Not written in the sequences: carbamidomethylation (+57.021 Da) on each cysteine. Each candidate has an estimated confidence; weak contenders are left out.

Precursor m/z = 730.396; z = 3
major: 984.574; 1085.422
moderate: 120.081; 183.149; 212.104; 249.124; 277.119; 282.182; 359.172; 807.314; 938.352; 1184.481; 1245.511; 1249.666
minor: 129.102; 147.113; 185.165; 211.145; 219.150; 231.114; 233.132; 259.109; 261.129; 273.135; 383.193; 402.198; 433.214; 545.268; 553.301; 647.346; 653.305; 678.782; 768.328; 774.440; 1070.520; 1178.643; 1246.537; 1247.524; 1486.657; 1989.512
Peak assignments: {"147.11": "y1", "774.44": "y8", "984.57": "y10", "261.13": "b2", "433.21": "b4", "647.35": "b6", "129.10": "y1-H2O", "233.13": "a2", "383.19": "PIGD internal", "553.30": "PIGDAV internal"}
Putative IDs:
1. M[Oxidation]ITAITEQTTVPIGDAVIATK (confidence 90%)
Chemical formula: C95H165N23O33S
Monoisotopic mass: 2188.1661 Da
Matched intensity: 26%
Bonds covered: 6 of 20
Observed mass: 2188.166 Da
Order not fixed by the main ion series: M1-I2, T3-A4, I5-T6, E7-V11, P12-I13, G14-T20

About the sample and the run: The study's record names Spodoptera frugiperda and Trichoplusia ni. Proteolysis: trypsin. Note that fragments of known charge are reported as if singly charged.